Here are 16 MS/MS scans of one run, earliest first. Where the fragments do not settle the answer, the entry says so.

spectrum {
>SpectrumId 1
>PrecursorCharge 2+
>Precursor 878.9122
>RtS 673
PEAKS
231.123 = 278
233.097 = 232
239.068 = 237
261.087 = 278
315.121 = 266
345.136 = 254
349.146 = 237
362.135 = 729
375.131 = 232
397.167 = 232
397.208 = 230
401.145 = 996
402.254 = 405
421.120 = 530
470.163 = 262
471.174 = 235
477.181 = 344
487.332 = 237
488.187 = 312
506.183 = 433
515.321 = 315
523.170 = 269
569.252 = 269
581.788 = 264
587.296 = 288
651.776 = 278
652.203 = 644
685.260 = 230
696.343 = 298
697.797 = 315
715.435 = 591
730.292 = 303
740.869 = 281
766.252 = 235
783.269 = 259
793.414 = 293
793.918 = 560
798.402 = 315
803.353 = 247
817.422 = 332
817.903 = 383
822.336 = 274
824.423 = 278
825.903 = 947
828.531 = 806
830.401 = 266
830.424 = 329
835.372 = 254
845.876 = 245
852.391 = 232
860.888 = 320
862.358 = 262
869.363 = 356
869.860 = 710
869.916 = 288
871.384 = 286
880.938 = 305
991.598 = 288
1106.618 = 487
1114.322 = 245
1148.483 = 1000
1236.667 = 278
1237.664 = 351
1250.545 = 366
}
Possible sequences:
  M(diox)PC(cam)TEDYLSLILNR	85%
Molecular formula: C74H121N19O26S2
Matched intensity: 19%
Bonds covered: 8 of 13
Residues the ladder does not order: M1-P2, T4-E5, S9-L10, L12-R14
Peak labels: 233.097 (a2), 261.087 (b2), 402.254 (y3), 421.120 (b3), 515.321 (y4), 715.435 (y6), 766.252 (b6), 828.531 (y7), 869.916 (precursor-H2O++), 991.598 (y8), 1106.618 (y9)

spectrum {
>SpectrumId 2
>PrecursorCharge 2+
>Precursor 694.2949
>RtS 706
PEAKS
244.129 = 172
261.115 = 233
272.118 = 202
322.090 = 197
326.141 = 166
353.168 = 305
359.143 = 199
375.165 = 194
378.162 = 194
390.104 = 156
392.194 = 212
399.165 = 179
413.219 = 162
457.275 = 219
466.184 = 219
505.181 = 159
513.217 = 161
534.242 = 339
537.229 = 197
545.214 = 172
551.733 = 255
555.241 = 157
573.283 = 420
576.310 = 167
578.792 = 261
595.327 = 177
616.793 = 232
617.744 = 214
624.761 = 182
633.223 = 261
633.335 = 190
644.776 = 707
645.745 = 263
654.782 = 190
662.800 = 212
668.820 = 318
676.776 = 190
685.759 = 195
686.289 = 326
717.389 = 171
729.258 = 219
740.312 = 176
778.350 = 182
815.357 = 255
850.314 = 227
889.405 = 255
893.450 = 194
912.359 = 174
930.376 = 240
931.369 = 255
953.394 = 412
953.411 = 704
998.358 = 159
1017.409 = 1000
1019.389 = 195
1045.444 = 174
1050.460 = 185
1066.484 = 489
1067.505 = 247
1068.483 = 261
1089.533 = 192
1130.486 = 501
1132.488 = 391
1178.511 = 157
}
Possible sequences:
  EQLSDMM(diox)M(ox)INK	25%
  EQLSDM(diox)MM(ox)INK	5%
  EQLSDM(diox)M(ox)MINK	5%
Peak labels for the leading candidate: 244.129 (y2-NH3), 457.275 (y4-CH4SO), 555.241 (b5-H2O), 686.289 (b6-H2O), 815.357 (y6), 912.359 (y7-H2O), 930.376 (y7), 953.411 (y8-CH4SO), 1017.409 (y8), 1066.484 (y9-CH4SO), 1130.486 (y9)

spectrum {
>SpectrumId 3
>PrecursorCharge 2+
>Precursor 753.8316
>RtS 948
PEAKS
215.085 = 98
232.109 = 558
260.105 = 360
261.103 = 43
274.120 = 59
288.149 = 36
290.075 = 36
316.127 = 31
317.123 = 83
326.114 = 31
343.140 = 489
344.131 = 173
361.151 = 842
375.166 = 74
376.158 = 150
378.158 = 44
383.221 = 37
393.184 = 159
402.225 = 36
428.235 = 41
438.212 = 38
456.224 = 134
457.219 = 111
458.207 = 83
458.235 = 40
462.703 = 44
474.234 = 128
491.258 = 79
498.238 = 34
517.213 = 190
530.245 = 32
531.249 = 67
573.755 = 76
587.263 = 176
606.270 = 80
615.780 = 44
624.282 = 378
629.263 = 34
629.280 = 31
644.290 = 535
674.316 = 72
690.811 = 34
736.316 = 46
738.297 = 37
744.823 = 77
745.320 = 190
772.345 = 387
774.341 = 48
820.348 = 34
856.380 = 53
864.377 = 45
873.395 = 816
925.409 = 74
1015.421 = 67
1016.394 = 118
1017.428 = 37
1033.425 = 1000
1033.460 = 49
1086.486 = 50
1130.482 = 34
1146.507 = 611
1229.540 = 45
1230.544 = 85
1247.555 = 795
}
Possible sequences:
  C(cam)VTLC(cam)TQGGHW(diox)R	90%
Molecular formula: C61H95N21O20S2
Matched intensity: 82%
Bonds covered: 9 of 11
Residues the ladder does not order: C1-V2, W11-R12
Peak labels: 232.109 (a2), 260.105 (b2), 274.120 (int(LC(cam))), 343.140 (b3-H2O), 361.151 (b3), 375.166 (int(TLC(cam))), 376.158 (y2-NH3), 378.158 (y6-NH3++), 393.184 (y2), 456.224 (b4-H2O), 474.234 (b4), 517.213 (y8++), 530.245 (y3), 573.755 (y9++), 587.263 (y4), 624.282 (y10++), 644.290 (y5), 744.823 (precursor-H2O++), 745.320 (precursor-NH3++), 772.345 (y6), 856.380 (y7-NH3), 873.395 (y7), 1015.421 (y8-H2O), 1016.394 (y8-NH3), 1033.425 (y8), 1146.507 (y9), 1229.540 (y10-H2O), 1230.544 (y10-NH3), 1247.555 (y10)

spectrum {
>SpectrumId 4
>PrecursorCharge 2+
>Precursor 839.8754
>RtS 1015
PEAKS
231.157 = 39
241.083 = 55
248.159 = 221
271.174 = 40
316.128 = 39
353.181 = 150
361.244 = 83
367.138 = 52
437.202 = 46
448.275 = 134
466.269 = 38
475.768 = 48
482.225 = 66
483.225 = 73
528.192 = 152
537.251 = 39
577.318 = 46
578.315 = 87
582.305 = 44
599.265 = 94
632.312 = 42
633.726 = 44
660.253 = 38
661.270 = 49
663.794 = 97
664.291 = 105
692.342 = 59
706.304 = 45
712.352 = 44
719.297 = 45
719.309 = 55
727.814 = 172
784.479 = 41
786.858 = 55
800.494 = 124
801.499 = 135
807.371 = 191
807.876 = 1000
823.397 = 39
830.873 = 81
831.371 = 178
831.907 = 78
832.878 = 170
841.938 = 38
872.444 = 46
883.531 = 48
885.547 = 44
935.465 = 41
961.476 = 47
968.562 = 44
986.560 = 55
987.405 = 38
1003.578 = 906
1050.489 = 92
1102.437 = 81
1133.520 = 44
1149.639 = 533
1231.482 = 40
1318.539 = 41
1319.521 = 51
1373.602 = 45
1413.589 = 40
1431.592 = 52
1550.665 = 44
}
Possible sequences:
  (pyro)-ELQEM(ox)DKDDESLTK	75%
Peak labels: 248.159 (y2), 353.181 (b3), 361.244 (y3), 448.275 (y4), 482.225 (b4), 577.318 (y5), 599.265 (y10++), 663.794 (y11++), 664.291 (y11++ 13C), 692.342 (y6), 719.309 (y12-NH3++), 727.814 (y12++), 807.371 (y7), 807.876 (precursor-CH4SO++), 830.873 (precursor-H2O++), 831.371 (precursor-NH3++), 935.465 (y8), 987.405 (b8), 1050.489 (y9), 1102.437 (b9), 1231.482 (b10), 1413.589 (b12-H2O), 1431.592 (b12), 1550.665 (y13-NH3)

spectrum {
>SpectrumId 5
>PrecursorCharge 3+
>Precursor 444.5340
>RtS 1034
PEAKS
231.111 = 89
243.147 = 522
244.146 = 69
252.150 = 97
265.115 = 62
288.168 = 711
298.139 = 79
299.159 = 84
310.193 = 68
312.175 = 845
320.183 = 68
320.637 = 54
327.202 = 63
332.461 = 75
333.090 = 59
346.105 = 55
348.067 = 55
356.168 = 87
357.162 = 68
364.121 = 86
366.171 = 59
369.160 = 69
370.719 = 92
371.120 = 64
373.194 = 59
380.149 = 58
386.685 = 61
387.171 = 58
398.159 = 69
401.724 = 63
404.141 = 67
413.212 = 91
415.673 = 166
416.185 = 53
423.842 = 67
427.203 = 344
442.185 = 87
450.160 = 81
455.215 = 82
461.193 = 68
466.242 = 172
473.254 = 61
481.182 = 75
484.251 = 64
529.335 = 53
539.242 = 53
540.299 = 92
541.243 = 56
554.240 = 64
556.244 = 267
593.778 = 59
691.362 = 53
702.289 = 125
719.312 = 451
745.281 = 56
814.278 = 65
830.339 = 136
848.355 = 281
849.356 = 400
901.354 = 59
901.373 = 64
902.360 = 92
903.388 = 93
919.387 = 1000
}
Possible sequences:
  W(ox)LPAEYEDHR	60%
  WLP(ox)AEYEDHR	15%
Peak labels for the leading candidate: 288.168 (a2), 298.139 (int(PAE)), 312.175 (y2), 413.212 (b3), 415.673 (y6-H2O++), 427.203 (y3), 466.242 (b4-H2O), 484.251 (b4), 556.244 (y4), 702.289 (y5-NH3), 719.312 (y5), 830.339 (y6-H2O), 848.355 (y6), 901.373 (y7-H2O), 902.360 (y7-NH3), 919.387 (y7)

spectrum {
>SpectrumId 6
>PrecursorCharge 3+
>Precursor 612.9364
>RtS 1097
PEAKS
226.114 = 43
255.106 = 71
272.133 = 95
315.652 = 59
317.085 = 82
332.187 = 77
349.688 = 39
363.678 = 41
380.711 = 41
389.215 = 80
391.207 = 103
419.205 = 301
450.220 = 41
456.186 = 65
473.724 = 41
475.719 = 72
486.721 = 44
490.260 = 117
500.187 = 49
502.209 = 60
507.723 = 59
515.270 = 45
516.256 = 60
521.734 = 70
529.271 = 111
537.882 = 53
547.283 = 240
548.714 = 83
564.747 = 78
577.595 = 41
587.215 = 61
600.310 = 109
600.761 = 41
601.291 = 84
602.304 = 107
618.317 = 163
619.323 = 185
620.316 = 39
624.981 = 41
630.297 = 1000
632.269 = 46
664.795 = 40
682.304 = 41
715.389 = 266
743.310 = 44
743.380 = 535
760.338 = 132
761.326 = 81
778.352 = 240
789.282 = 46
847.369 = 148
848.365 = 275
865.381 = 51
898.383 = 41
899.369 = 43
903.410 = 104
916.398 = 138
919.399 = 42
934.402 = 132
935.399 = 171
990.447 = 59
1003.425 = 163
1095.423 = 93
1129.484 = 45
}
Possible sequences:
  DRFPNLC(cam)S(-h2o)SC(cam)AGTGANK	45%
  DRFPNLC(cam)SS(-h2o)C(cam)AGTGANK	40%
Peak labels for the leading candidate: 255.106 (b2-NH3), 272.133 (b2), 315.652 (b5++), 332.187 (y3), 363.678 (b6-NH3++), 389.215 (y4), 391.207 (a3), 419.205 (b3), 486.721 (b8++), 490.260 (y5), 515.270 (int(RFPN)), 516.256 (b4), 529.271 (y6-H2O), 547.283 (y6), 600.310 (y7-H2O), 601.291 (y7-NH3), 602.304 (a5), 618.317 (y7), 630.297 (b5), 715.389 (a6), 743.380 (b6), 760.338 (y8-H2O), 761.326 (y8-NH3), 778.352 (y8), 847.369 (y9-H2O), 848.365 (y9-NH3), 865.381 (y9), 903.410 (b7), 916.398 (y10-H2O), 934.402 (y10)

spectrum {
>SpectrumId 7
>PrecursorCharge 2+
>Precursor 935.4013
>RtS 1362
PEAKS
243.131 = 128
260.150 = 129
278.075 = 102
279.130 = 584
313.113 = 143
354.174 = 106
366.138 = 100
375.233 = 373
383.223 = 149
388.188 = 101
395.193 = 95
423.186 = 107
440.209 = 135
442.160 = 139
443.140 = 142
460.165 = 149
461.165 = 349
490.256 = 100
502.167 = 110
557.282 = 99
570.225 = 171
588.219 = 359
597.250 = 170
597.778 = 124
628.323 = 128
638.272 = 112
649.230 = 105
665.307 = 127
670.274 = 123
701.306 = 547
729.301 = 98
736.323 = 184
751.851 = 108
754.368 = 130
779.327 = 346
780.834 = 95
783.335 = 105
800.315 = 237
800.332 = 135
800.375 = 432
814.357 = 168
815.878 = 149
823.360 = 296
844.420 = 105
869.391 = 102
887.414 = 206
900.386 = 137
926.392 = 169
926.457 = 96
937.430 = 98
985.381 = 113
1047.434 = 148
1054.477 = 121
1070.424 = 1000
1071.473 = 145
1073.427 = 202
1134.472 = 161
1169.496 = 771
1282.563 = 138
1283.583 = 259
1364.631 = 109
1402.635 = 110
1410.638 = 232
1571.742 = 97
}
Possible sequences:
  NESEQLVSC(cam)SMDDTVR	99%
Molecular formula: C72H120N22O32S2
Matched intensity: 48%
Bonds covered: 9 of 15
Residues the ladder does not order: N1-E4, M11-D12, T14-R16
Peak labels: 313.113 (b3-H2O), 375.233 (y3), 442.160 (b4-H2O), 443.140 (b4-NH3), 460.165 (b4), 490.256 (y4), 570.225 (b5-H2O), 588.219 (b5), 701.306 (b6), 736.323 (y6), 800.375 (b7), 823.360 (y7), 869.391 (b8-H2O), 887.414 (b8), 926.392 (precursor-H2O++), 1047.434 (b9), 1070.424 (y9), 1134.472 (b10), 1169.496 (y10), 1282.563 (y11), 1410.638 (y12)

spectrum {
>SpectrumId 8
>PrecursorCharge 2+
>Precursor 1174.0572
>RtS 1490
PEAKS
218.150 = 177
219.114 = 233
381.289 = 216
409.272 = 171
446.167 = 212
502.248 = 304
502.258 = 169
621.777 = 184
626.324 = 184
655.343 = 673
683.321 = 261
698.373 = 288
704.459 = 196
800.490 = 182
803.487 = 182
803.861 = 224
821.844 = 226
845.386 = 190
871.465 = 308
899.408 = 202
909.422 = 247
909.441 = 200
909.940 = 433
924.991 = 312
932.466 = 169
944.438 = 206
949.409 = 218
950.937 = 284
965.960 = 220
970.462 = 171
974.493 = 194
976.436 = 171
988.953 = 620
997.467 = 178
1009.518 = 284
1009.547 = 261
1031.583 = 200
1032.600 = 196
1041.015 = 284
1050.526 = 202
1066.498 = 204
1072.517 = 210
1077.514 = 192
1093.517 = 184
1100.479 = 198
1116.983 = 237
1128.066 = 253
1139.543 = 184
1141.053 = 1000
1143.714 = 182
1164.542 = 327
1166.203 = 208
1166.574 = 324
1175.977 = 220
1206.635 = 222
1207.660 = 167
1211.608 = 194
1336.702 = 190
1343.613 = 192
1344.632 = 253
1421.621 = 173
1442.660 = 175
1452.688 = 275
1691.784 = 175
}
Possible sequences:
  QAVMVPLGQ(deam)HSEEHFPNPEAK selected as M+1	25%
Peak labels: 218.150 (y2), 626.324 (b6), 655.343 (y6), 909.422 (y16++), 1164.542 (precursor-H2O++), 1421.621 (y12), 1691.784 (b15)

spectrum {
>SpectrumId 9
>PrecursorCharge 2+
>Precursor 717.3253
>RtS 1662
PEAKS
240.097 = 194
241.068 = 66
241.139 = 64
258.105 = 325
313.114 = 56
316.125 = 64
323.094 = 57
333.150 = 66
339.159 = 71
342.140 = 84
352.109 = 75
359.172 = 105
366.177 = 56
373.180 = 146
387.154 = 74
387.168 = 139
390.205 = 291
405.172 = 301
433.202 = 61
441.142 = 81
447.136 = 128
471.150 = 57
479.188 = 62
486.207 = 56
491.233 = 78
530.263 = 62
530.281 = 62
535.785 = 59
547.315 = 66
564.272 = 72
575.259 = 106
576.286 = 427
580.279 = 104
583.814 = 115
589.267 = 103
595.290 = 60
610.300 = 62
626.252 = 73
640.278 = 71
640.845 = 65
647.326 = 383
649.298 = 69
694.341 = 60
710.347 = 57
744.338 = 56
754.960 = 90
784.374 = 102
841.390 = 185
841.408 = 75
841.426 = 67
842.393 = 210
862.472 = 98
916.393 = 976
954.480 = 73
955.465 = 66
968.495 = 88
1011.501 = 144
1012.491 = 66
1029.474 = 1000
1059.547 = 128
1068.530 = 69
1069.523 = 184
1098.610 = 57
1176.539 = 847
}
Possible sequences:
  EQFLDGD(-h2o)AWTNR	80%
  EQFLD(-h2o)GDAWTNR	10%
Peak labels for the leading candidate: 240.097 (b2-H2O), 258.105 (b2), 359.172 (int(AWT)), 373.180 (y3-NH3), 387.168 (b3-H2O), 390.205 (y3), 405.172 (b3), 576.286 (y4), 647.326 (y5), 744.338 (y6), 916.393 (y8), 1029.474 (y9), 1176.539 (y10)

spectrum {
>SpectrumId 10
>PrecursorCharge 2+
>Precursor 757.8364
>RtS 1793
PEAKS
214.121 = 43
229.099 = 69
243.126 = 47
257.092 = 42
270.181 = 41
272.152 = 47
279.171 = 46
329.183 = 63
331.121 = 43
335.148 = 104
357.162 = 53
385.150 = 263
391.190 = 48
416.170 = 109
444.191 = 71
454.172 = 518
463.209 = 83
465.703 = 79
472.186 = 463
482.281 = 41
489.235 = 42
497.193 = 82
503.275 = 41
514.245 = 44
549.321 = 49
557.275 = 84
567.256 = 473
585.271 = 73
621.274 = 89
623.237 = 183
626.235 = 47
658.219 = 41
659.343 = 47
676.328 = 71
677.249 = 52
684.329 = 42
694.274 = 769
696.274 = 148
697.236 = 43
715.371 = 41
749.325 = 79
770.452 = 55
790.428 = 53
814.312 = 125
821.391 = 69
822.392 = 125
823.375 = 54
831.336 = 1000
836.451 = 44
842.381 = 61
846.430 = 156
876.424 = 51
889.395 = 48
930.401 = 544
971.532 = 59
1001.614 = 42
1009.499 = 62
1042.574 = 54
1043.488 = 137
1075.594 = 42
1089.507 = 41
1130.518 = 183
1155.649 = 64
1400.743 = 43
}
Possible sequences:
  C(pyrocam)IQSLVHAC(cam)QC(cam)R	75%
Peak labels: 229.099 (a2), 257.092 (b2), 329.183 (int(IQS)), 335.148 (y2), 357.162 (a3), 385.150 (b3), 416.170 (y6++), 444.191 (a4), 454.172 (b4-H2O), 463.209 (y3), 465.703 (y7++), 472.186 (b4), 497.193 (int(HAC(cam)Q)), 557.275 (a5), 567.256 (b5-H2O), 585.271 (b5), 621.274 (y10-NH3++), 623.237 (y4), 677.249 (y5-NH3), 684.329 (b6), 694.274 (y5), 749.325 (precursor-NH3++), 814.312 (y6-NH3), 821.391 (b7), 831.336 (y6), 930.401 (y7), 1043.488 (y8), 1130.518 (y9)

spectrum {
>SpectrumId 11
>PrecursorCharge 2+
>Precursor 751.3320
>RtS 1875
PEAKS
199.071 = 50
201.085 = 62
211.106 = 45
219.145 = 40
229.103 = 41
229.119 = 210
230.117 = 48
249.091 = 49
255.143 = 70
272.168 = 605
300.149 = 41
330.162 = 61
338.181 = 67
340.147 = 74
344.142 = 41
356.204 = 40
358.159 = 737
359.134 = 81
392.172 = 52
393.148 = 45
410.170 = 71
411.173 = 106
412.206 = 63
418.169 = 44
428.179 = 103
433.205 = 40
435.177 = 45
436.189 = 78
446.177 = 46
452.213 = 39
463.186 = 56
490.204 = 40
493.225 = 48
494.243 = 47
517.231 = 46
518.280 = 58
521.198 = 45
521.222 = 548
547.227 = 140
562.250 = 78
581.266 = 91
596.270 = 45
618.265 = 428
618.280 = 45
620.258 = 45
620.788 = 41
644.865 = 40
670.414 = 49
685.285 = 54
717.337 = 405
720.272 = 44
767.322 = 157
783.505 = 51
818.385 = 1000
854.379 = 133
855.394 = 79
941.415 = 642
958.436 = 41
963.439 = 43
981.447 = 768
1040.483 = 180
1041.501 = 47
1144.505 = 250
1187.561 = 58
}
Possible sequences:
  (fo)-SLEYYTVAC(cam)DPR	90%
Molecular formula: C65H96N16O23S
Matched intensity: 65%
Bonds covered: 8 of 11
Residues the ladder does not order: S1-L2, C9-D10, P11-R12
Peak labels: 211.106 (b2-H2O), 229.119 (b2), 255.143 (y2-NH3), 272.168 (y2), 330.162 (a3), 340.147 (b3-H2O), 358.159 (b3), 410.170 (int(YYT-H2O)), 428.179 (int(YYT)), 493.225 (a4), 521.222 (b4), 547.227 (y4), 618.265 (y5), 717.337 (y6), 767.322 (b6-H2O), 818.385 (y7), 963.439 (y8-H2O), 981.447 (y8), 1144.505 (y9)

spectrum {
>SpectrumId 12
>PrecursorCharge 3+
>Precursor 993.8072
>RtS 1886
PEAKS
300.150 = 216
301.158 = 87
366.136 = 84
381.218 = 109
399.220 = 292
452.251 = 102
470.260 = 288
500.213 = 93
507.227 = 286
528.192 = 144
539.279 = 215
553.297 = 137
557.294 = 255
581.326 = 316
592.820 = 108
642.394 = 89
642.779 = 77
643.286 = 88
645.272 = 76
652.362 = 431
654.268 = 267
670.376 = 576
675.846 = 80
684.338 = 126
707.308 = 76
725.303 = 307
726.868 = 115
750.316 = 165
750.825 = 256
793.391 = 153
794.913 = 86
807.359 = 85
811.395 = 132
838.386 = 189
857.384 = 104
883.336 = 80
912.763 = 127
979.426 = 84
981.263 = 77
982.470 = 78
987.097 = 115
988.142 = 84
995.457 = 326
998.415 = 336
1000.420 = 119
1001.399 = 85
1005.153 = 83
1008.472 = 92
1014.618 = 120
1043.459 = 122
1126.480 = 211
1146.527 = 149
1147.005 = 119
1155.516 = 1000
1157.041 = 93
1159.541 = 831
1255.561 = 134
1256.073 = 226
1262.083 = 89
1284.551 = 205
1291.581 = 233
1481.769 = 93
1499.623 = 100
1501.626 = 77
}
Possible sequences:
  EVAVASLPQQDQTLSQGTQC(cam)LAM(ox)GW(diox)GR	85%
Molecular formula: C123H199N37O45S2
Matched intensity: 56%
Bonds covered: 14 of 26
Residues the ladder does not order: E1-A3, P8-Q12, T13-L14, S15-Q16, G17-T18, G24-R27
Peak labels: 300.150 (b3), 381.218 (b4-H2O), 399.220 (b4), 452.251 (b5-H2O), 470.260 (b5), 507.227 (y4), 539.279 (b6-H2O), 557.294 (b6), 642.779 (y11++), 643.286 (y11++ 13C), 652.362 (b7-H2O), 654.268 (y5), 670.376 (b7), 725.303 (y6), 750.316 (y13++), 838.386 (y7), 857.384 (y15++), 988.142 (precursor-NH3+++), 998.415 (y8), 1126.480 (y9), 1146.527 (y20-H2O++), 1147.005 (y20-NH3++), 1155.516 (y20++), 1255.561 (y22++), 1256.073 (y22++ 13C), 1284.551 (y11), 1499.623 (y13)

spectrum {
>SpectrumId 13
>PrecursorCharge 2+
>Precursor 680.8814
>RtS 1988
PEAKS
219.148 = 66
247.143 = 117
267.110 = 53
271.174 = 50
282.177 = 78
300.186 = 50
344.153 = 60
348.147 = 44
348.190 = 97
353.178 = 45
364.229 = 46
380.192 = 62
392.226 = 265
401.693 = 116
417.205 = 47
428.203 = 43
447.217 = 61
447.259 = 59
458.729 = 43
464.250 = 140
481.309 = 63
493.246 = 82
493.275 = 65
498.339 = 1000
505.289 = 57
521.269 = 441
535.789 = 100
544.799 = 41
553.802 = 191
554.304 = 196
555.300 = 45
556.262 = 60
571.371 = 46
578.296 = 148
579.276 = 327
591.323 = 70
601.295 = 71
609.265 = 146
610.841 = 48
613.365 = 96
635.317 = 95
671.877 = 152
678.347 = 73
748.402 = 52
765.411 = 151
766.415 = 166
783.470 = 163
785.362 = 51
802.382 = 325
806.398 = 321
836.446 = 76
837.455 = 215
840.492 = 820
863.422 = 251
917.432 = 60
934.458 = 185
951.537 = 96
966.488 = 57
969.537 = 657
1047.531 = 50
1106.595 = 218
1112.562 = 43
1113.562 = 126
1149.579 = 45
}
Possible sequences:
  (fo)-IIHEGGIDPILR	85%
Molecular formula: C61H101N17O18
Matched intensity: 56%
Bonds covered: 7 of 11
Residues the ladder does not order: I1-I2, P9-R12
Peak labels: 267.110 (int(HE)), 271.174 (y2-NH3), 364.229 (a3), 380.192 (int(IHE)), 392.226 (b3), 481.309 (y4-NH3), 493.275 (a4), 498.339 (y4), 521.269 (b4), 544.799 (y10-H2O++), 553.802 (y10++), 554.304 (y10++ 13C), 578.296 (b5), 613.365 (y5), 635.317 (b6), 671.877 (precursor-H2O++), 748.402 (b7), 783.470 (y7), 840.492 (y8), 863.422 (b8), 951.537 (y9-H2O), 969.537 (y9), 1106.595 (y10)

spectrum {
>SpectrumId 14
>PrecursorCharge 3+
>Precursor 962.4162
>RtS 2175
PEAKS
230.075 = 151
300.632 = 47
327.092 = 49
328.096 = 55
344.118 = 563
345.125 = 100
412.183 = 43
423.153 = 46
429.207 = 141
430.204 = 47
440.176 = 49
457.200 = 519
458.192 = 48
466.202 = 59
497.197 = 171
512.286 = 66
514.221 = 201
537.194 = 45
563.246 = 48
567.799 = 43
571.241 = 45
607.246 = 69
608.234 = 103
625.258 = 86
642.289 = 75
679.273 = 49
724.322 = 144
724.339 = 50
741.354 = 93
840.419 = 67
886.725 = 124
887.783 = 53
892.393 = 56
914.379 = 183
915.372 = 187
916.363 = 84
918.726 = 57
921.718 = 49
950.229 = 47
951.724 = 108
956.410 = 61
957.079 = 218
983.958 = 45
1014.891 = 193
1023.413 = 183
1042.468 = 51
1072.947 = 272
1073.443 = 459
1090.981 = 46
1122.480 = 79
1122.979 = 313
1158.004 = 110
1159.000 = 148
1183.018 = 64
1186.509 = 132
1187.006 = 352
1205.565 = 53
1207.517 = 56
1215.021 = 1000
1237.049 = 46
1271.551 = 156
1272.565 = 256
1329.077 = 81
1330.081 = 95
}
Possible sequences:
  DNNLGGAVVW(diox)PLDM(ox)DDFSGSFC(cam)HQR	35%
Peak labels: 230.075 (b2), 300.632 (y4++), 327.092 (b3-NH3), 344.118 (b3), 429.207 (a4), 440.176 (b4-NH3), 457.200 (b4), 497.197 (b5-NH3), 514.221 (b5), 563.246 (y9++), 571.241 (b6), 625.258 (b7-NH3), 642.289 (b7), 724.322 (b8-NH3), 741.354 (b8), 840.419 (b9), 914.379 (y15++), 956.410 (precursor-H2O+++), 1014.891 (y16-NH3++), 1023.413 (y16++), 1072.947 (y17++), 1073.443 (y17++ 13C), 1122.480 (y18++), 1158.004 (y19++), 1183.018 (y21-CH4SO++), 1186.509 (y20++), 1187.006 (y20++ 13C), 1215.021 (y21++), 1271.551 (y22++)

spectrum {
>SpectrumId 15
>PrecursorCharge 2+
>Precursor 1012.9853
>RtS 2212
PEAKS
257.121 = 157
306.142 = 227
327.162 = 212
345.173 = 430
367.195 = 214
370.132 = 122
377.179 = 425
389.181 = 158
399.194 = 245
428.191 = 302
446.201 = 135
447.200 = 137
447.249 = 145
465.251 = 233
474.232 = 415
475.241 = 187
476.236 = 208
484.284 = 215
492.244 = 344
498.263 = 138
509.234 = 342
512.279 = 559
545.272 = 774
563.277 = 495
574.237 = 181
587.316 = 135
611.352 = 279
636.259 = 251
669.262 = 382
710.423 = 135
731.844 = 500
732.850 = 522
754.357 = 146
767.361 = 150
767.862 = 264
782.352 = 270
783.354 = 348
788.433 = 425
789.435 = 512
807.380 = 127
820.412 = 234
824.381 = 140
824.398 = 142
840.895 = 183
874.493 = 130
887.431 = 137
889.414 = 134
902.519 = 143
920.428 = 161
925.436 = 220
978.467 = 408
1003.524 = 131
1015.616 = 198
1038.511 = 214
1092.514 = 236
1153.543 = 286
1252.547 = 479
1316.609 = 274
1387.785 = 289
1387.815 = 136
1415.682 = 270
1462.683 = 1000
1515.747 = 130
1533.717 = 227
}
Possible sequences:
  SVSAFAPIC(cam)NPVLC(cam)SW(diox)GK	85%
Molecular formula: C89H137N23O27S2
Matched intensity: 45%
Bonds covered: 9 of 17
Residues the ladder does not order: S1-A4, P7-I8, P11-V12, S15-K18
Peak labels: 306.142 (int(SAF)), 327.162 (b4-H2O), 345.173 (b4), 377.179 (int(SAFA)), 474.232 (b5-H2O), 492.244 (b5), 509.234 (y4), 545.272 (b6-H2O), 563.277 (b6), 669.262 (y5), 731.844 (y12++), 767.361 (y13++), 767.862 (y13++ 13C), 782.352 (y6), 840.895 (y14++), 978.467 (y8), 1092.514 (y9), 1252.547 (y10), 1462.683 (y12), 1533.717 (y13)

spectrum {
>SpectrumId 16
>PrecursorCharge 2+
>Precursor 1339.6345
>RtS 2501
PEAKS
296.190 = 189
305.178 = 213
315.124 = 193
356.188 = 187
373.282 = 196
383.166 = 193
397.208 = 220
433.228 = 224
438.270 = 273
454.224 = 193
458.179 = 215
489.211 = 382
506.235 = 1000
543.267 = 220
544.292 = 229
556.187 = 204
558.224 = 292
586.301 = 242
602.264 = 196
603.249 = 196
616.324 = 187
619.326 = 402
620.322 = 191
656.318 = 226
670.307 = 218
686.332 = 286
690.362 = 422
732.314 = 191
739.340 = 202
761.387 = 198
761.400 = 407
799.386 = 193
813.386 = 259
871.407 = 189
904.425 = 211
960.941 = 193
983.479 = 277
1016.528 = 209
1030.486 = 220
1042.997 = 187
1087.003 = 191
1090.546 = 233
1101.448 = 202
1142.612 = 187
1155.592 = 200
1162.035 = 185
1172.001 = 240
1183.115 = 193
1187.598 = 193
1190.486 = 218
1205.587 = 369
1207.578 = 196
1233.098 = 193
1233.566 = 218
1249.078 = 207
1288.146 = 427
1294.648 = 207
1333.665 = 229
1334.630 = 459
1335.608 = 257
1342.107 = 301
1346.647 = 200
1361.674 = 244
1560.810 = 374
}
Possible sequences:
  AVNAC(cam)GINC(cam)SALLQ(deam)DDITAAIQC(cam)AK	85%
Molecular formula: C109H184N32O40S3
Matched intensity: 28%
Bonds covered: 9 of 24
Residues the ladder does not order: A1-A4, C5-I7, N8-A11, D15-T18, Q22-K25
Peak labels: 489.211 (y4-NH3), 506.235 (y4), 619.326 (y5), 686.332 (b7), 690.362 (y6), 761.400 (y7), 1101.448 (b11-NH3), 1162.035 (y21++), 1205.587 (y11), 1334.630 (y12), 1560.810 (y14)

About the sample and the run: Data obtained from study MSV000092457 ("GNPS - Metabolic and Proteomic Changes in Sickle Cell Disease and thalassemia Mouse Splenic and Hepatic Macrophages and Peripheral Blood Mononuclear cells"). The sample was obtained from Mus musculus. The study asks how macrophage metabolism and proteome are reprogrammed in two mouse models of beta-globin disorders: Berkeley sickle cell mice (Berk-ss) and beta-thalassemia mice (Hbbth3/+). Both are compared with background C57BL6/J mice. Spleen macrophages, liver macrophages and peripheral blood mononuclear cells were profiled by metabolomics and proteomics. Recorded for this sample: material: spleen macrophages; health: beta-thalassemia; genotype: Hbbth3/+ (heterozygous beta1/beta2 globin deletion). The digesting enzyme was trypsin. MS/MS acquired on timsTOF Pro 2.